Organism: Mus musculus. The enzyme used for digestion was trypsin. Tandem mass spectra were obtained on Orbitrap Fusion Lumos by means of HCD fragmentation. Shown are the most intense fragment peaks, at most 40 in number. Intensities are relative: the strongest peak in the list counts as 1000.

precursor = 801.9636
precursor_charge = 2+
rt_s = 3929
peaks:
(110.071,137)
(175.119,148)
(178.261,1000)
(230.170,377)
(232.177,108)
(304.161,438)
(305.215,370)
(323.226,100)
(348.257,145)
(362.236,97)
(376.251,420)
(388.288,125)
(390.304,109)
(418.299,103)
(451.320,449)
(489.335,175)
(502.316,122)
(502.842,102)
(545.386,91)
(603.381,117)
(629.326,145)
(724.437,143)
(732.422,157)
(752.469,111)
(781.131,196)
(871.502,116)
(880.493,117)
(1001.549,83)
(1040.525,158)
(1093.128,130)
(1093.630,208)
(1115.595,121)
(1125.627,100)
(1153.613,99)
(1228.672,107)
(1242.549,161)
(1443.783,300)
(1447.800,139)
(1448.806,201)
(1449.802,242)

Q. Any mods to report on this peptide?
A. Yes, record a TMTpro tag on the N-terminus, carbamidomethylation on C6 and a TMTpro tag on K8.

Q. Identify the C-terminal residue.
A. Residue: lysine (K).

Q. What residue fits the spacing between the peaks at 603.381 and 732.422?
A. Difference 129.041, in line with glutamate (E) (residue mass 129.043).

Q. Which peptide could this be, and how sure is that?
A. (tmtpro)-AINEFC(cam)LK(tmtpro) (confident, 99%)

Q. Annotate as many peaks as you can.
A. y1+ at 451.320; y3+ at 724.437; y4+ at 871.502; b1+ at 376.251; b2+ at 489.335; b3+ at 603.381; b4+ at 732.422; a1+ at 348.257; cleaved tag at 305.215